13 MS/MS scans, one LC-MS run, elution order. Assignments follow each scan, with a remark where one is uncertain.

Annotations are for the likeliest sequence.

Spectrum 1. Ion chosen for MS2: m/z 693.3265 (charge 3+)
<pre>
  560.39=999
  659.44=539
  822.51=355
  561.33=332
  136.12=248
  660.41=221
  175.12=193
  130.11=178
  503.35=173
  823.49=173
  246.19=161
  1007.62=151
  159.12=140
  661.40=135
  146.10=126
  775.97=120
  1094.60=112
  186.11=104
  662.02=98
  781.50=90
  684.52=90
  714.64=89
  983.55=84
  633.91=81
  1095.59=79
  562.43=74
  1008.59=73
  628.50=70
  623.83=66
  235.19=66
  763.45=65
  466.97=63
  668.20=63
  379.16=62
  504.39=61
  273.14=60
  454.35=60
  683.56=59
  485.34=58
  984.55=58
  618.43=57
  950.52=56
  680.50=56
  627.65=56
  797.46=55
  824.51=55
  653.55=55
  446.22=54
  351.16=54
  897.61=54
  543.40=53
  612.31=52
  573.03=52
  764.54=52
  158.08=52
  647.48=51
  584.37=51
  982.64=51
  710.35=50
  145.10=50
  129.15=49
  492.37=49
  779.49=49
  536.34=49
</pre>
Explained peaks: 822.51 y7 | 175.12 y1 | 823.49 y7+i | 1007.62 y9 | 1008.59 y9+i | 950.52 y8 | 573.03 y10^2 | 158.08 y1-NH3
Candidates, best first:
#1 EKPCECNEHGKAFRVSSR as its M+1 isotope | 0.40

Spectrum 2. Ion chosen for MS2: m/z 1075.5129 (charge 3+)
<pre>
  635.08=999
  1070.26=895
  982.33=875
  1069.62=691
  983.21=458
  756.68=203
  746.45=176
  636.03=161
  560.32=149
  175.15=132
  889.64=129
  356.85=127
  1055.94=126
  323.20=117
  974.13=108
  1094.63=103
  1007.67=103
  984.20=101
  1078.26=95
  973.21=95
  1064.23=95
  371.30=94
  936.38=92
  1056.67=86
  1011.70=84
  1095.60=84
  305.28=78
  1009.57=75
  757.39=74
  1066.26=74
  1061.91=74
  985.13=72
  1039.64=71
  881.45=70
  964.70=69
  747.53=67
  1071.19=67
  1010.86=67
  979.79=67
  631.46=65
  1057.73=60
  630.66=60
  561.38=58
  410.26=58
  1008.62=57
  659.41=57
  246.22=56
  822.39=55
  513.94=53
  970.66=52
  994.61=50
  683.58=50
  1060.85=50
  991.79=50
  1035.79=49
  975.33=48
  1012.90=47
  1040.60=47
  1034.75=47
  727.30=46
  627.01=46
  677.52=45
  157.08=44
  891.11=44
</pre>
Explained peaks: 635.08 y12^2 | 1069.62 precursor-H2O^3 | 756.68 y15^2 | 746.45 b6 | 175.15 y1 | 356.85 y6^2 | 371.30 y3 | 936.38 y18^2 | 1009.57 y10-NH3 | 1039.64 b9 | 747.53 b6+i | 513.94 y10^2 | 1035.79 b19^2 | 1040.60 b9+i | 677.52 b12^2
Candidates, best first:
#1 RPQYSNPPVQGEVMEGADNQGAGEQGRPVR as its M+1 isotope | 0.55
#2 RPQYSNPPVQGEVMEGADN(deam)QGAGEQGRPVR | 0.15
#3 RPQYSNPPVQGEVMEGADNQ(deam)GAGEQGRPVR | 0.10

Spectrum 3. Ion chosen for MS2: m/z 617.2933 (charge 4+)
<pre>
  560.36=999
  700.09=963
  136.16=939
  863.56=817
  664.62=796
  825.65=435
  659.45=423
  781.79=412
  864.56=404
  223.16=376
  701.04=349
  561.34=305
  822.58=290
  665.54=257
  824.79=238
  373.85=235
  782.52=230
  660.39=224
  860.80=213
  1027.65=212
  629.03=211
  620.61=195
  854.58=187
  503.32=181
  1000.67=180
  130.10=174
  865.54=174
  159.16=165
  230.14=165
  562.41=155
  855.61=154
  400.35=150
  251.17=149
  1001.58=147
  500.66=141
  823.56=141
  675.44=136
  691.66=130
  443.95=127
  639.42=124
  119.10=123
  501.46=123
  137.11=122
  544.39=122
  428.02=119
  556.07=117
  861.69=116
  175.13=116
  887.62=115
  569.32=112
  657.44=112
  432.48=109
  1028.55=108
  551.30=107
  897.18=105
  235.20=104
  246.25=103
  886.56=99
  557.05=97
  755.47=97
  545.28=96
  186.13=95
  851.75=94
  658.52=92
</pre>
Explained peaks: 700.09 y13^2 | 136.16 imm Y | 863.56 y8 | 664.62 y12^2 or y19^3 | 825.65 y15^2 | 781.79 y14^2 | 864.56 y8+i | 860.80 y16^2 | 1000.67 y9 | 230.14 b2 | 1001.58 y9+i | 675.44 b7 | 175.13 y1
Candidates, best first:
#1 TQSSASLAASYAAQ(deam)QHPQAAASYR | 0.20
#2 TQSSASLAASYAAQQ(deam)HPQAAASYR | 0.20
#3 TQSSASLAASYAAQQHPQ(deam)AAASYR | 0.20

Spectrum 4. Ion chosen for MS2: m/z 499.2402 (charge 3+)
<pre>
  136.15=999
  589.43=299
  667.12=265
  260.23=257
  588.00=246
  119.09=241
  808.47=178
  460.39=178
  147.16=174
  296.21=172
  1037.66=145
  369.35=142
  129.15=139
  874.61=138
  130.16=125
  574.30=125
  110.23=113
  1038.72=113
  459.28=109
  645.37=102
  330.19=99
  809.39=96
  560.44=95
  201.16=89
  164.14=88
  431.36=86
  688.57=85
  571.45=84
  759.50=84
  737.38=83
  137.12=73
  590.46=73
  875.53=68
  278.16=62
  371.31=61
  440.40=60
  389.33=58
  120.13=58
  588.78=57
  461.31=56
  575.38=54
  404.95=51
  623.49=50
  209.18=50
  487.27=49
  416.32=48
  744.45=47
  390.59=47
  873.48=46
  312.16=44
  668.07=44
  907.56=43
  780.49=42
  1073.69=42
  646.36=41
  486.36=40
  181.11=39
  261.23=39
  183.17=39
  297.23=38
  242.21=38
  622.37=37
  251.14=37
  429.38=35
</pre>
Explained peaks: -
Candidates, best first: not identified

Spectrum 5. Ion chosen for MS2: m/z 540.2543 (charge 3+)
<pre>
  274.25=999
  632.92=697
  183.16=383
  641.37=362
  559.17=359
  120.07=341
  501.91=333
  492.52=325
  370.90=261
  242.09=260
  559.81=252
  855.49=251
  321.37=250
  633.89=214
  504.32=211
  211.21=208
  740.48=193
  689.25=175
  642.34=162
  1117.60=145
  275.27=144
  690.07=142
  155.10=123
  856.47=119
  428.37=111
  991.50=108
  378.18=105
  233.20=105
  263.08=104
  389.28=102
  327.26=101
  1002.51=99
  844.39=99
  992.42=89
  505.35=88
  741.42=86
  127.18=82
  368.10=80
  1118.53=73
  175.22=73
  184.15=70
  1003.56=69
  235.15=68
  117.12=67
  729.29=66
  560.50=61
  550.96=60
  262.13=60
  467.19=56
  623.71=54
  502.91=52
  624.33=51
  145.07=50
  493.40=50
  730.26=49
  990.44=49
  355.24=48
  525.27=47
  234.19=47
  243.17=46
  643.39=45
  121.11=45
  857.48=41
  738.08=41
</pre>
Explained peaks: 274.25 y2 | 632.92 y10^2 | 641.37 y5 | 559.17 y9^2 | 120.07 imm F | 501.91 y8^2 | 492.52 y12^3 | 370.90 y6^2 | 242.09 b3 | 855.49 y7 | 321.37 y5^2 | 504.32 y4 | 740.48 y6 | 689.25 y11^2 | 642.34 y5+i | 1117.60 y9 | 856.47 y7+i | 428.37 y7^2 | 389.28 y3 | 327.26 a4 | 1002.51 y8 | 505.35 y4+i | 741.42 y6+i | 127.18 b2-H2O | 1118.53 y9+i | 175.22 y1 | 1003.56 y8+i | 117.12 a2 | 145.07 b2 | 355.24 b4 | 738.08 y12^2
Candidates, best first:
#1 SGPLFN(deam)FDVHDDVR | 0.90

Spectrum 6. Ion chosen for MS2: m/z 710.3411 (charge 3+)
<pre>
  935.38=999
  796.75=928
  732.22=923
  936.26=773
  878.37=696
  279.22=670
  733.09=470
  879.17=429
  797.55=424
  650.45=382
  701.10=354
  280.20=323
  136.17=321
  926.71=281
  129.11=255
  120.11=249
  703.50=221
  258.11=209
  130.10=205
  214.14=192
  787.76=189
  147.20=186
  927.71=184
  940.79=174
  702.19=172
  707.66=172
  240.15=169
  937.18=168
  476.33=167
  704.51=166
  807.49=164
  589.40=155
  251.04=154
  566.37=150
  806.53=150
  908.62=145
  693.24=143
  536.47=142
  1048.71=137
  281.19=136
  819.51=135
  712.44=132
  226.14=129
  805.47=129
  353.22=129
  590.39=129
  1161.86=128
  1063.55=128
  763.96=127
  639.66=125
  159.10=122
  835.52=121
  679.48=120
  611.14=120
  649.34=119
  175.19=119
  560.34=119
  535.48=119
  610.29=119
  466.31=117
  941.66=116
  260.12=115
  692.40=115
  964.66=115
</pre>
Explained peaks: 935.38 y16^2 | 796.75 y14^2 | 732.22 y13^2 | 878.37 y15^2 | 136.17 imm Y | 120.11 imm F | 703.50 y12^2 | 476.33 y4 | 589.40 y5 | 1063.55 y9 | 835.52 y7 | 175.19 y1 | 610.29 y10^2 | 260.12 b3 | 964.66 y8
Candidates, best first:
#1 GCVNYEGADRVEFVIETAR as its M+1 isotope | 0.30
#2 GCVN[+0.9840]YEGADRVEFVIETAR | 0.10

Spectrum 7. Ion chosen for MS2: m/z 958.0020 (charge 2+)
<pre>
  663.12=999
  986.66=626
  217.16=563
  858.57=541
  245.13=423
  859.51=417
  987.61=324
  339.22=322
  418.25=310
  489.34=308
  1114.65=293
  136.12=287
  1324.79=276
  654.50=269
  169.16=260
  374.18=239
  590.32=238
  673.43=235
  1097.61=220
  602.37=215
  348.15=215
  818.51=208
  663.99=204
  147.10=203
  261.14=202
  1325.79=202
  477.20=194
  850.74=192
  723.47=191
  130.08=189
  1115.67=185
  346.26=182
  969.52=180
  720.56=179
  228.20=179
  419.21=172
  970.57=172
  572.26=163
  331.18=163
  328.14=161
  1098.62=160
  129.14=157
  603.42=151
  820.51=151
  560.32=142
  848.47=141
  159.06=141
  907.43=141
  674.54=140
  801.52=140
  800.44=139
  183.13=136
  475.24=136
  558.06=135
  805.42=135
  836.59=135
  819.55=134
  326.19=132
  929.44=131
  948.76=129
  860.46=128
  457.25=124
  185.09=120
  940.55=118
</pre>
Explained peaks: 663.12 y13^2 | 986.66 y10 | 217.16 a2 | 858.57 y9 | 245.13 b2 | 987.61 y10+i | 418.25 y4 | 489.34 y5 | 1114.65 y11 | 1324.79 y13 | 374.18 b3 | 590.32 b5 | 673.43 y7 | 1097.61 y11-NH3 | 602.37 y6 | 147.10 y1 | 1325.79 y13+i | 130.08 y1-NH3 | 1115.67 y11+i | 346.26 a3 | 969.52 y10-NH3 | 720.56 y14^2 | 572.26 b5-H2O | 331.18 y3 | 1098.62 y11-NH3+i | 129.14 y1-H2O | 801.52 y8 | 800.44 b7 | 475.24 b4 | 558.06 y11^2 | 948.76 precursor-H2O^2 | 457.25 b4-H2O
Candidates, best first:
#1 IMETDPLQQGQALASALK as its M+1 isotope | 0.85

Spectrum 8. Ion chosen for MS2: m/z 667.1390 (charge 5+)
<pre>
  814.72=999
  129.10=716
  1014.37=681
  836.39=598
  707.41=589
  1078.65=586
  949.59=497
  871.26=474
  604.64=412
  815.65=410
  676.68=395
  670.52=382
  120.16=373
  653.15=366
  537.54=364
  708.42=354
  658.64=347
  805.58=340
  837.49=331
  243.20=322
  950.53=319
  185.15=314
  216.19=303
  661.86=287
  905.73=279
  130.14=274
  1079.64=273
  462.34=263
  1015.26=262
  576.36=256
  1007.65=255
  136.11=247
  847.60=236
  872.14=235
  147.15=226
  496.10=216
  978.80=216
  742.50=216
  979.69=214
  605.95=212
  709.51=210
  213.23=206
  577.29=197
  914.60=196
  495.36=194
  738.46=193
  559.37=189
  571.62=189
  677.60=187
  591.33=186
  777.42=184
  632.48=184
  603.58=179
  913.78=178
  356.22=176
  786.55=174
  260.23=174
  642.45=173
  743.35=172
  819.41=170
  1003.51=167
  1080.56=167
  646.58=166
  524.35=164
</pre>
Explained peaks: 129.10 y1-H2O | 1014.37 b19^2 | 836.39 y7 | 707.41 y6 | 1078.65 y9 | 949.59 y8 | 120.16 imm F | 653.15 y11^2 or b18^3 | 708.42 y6+i | 837.49 y7+i | 950.53 y8+i | 185.15 a2 | 462.34 y4 | 576.36 y5 | 147.15 y1 | 213.23 b2 | 559.37 y5-NH3 | 786.55 b14^2 | 260.23 y2 | 819.41 y7-NH3
Candidates, best first:
#1 IVKPN(deam)GEKPDEFESGISQALLELEMNSDLK | 0.55
#2 IVKPNGEKPDEFESGISQALLELEMNSDLK as its M+1 isotope | 0.10
#3 IVKPNGEKPDEFESGISQ(deam)ALLELEMNSDLK | 0.10
#4 IVKPNGEKPDEFESGISQALLELEMN(deam)SDLK | 0.05

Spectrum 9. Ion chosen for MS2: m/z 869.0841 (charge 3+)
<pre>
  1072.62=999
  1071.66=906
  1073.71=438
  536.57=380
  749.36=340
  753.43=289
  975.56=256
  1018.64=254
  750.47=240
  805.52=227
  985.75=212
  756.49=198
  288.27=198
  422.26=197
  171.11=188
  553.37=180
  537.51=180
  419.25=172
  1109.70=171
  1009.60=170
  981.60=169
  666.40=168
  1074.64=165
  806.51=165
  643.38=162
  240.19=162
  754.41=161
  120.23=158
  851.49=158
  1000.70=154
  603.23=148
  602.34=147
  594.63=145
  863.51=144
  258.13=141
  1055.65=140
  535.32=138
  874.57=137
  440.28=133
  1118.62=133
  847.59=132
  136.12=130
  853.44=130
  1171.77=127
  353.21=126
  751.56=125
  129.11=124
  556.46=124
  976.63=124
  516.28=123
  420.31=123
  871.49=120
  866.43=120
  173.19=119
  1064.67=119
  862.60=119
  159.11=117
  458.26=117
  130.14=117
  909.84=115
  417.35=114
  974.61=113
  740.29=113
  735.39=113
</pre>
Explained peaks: -
Candidates, best first: none found

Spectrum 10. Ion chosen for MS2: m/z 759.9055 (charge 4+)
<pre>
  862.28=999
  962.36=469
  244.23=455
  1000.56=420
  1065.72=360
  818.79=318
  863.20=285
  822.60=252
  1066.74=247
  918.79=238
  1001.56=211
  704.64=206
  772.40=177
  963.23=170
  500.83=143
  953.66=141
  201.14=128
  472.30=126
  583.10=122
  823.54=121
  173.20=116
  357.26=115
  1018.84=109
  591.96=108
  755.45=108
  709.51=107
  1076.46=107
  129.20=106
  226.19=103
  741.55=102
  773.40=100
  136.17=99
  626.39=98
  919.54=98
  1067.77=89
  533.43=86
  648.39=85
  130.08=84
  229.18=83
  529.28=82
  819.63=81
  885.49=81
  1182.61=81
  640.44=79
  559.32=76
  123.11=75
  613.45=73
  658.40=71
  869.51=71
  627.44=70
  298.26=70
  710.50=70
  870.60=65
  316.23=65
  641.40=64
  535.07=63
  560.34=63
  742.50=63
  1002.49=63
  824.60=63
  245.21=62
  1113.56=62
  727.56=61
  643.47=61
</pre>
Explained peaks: 862.28 y16^2 | 962.36 y18^2 | 244.23 y2 | 1000.56 b9 | 1065.72 y10 | 818.79 y15^2 | 1066.74 y10+i | 1001.56 b9+i | 772.40 b7 | 500.83 b9^2 | 953.66 y18-H2O^2 | 472.30 b4 | 583.10 y11^2 | 357.26 y3 or b3 | 129.20 y1-H2O | 226.19 b2-H2O or y2-H2O | 741.55 y7 | 773.40 b7+i | 626.39 b6-NH3 | 533.43 y10^2 | 529.28 b5 | 885.49 b8 | 1182.61 b11-H2O | 869.51 y8 | 742.50 y7+i | 1113.56 b10 | 643.47 b6
Candidates, best first:
#1 DKLDGNELDLSLSDLN(deam)EVPVKELAALPK | 0.75
#2 DKLDGNELDLSLSDLNEVPVKELAALPK as its M+1 isotope | 0.05

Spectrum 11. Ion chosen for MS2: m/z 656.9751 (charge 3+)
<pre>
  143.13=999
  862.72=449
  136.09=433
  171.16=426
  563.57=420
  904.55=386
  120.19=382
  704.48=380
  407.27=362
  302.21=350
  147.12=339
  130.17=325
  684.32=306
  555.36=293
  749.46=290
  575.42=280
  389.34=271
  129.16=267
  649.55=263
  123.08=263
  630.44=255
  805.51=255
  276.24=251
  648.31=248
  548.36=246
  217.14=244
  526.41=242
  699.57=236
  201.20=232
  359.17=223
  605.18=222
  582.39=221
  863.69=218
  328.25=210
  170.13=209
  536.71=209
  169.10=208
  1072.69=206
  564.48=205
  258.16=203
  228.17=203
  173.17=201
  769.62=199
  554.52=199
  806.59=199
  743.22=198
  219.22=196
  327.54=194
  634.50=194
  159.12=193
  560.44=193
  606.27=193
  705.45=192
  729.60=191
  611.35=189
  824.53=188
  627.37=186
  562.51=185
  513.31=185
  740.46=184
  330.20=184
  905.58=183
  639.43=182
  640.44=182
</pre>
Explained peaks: 862.72 y7 | 120.19 imm F | 147.12 y1 | 749.46 y6 | 129.16 y1-H2O | 276.24 y2 | 201.20 b2-H2O | 863.69 y7+i | 258.16 y2-H2O | 219.22 b2
Candidates, best first:
#1 AFMDVNGEIEINMLDEK as its M+1 isotope | 0.80

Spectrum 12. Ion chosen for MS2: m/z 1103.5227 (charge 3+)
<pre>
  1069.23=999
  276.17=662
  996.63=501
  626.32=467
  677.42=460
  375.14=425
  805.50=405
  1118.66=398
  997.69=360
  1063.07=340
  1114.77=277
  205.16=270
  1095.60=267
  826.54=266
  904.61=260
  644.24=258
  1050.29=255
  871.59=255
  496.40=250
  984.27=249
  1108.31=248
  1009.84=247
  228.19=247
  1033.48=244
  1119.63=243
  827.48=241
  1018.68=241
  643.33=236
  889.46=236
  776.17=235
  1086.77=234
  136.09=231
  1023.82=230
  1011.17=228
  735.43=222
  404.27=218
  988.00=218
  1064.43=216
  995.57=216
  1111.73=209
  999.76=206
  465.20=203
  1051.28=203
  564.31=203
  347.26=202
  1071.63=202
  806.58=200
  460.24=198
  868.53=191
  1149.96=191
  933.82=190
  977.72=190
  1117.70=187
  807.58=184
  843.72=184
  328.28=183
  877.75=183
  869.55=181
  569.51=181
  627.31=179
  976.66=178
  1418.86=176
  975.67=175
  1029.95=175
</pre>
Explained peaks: 276.17 b3 | 996.63 y10 | 626.32 y6 | 375.14 b4 | 997.69 y10+i | 205.16 b2 | 826.54 y8 | 871.59 b16^2 | 984.27 y19^2 | 136.09 imm Y | 1111.73 y11 | 999.76 b18^2 | 347.26 a4 | 1149.96 y22^2 | 843.72 y24^3 | 569.51 y5 | 627.31 y6+i
Candidates, best first:
#1 GFAVLEYETAEMAEEAQQQADGLSLGGSHLR as its M+1 isotope | 0.60
#2 GFAVLEYETAEMAEEAQQQ(deam)ADGLSLGGSHLR | 0.10
#3 GFAVLEYETAEMAEEAQ(deam)QQADGLSLGGSHLR | 0.10
#4 GFAVLEYETAEMAEEAQQ(deam)QADGLSLGGSHLR | 0.10

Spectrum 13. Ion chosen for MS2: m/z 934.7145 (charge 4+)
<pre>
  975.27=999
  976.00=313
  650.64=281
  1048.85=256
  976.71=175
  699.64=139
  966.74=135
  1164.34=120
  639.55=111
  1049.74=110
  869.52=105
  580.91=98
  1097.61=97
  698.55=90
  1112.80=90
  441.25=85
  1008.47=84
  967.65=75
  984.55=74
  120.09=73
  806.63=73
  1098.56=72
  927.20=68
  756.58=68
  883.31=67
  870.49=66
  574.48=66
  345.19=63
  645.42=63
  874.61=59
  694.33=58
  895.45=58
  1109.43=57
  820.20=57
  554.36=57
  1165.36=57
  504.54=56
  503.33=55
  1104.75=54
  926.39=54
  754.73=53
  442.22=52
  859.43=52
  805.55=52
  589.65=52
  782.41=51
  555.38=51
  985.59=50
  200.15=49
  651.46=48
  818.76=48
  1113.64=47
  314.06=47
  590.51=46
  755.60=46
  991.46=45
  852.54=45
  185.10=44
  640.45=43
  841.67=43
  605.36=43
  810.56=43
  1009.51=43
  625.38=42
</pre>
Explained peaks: 975.27 y18^2 | 650.64 y18^3 | 1048.85 y19^2 | 699.64 y19^3 | 1164.34 y21^2 | 869.52 y8 | 1097.61 y10 | 698.55 y13^2 | 1112.80 y20^2 | 1008.47 b9 | 984.55 y9 | 120.09 imm F | 1098.56 y10+i | 870.49 y8+i | 574.48 y5 | 645.42 y6 | 694.33 b6 | 895.45 b8 | 1109.43 b10 | 503.33 y4 | 782.41 y7 | 985.59 y9+i | 991.46 b9-NH3 | 852.54 y8-NH3 | 605.36 b5-H2O | 1009.51 b9+i
Candidates, best first:
#1 EMAQYASNITSVLCQFPSQQIANILDSHAATLNR as its M+1 isotope | 0.85

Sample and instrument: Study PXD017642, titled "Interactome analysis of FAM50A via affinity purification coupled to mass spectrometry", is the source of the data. The sample originates from Homo sapiens. Streptavidin (Mag-Strep XT) affinity purification from whole-cell extracts, on-bead trypsin digestion, TCEP reduction; nanoLC-MS/MS on a 50 cm PepMap C18 column with a 120 min gradient, Orbitrap Fusion, HCD with ion-trap MS/MS. Sample details: strain: HEK-293T/17; material: cells, whole-cell extract; extract: streptavidin affinity purification, on-bead tryptic digest. The peptides come from proteins digested with trypsin. Note that the data were acquired on Orbitrap Fusion with HCD fragmentation. The fragment scans are low resolution (about ±0.5 m/z).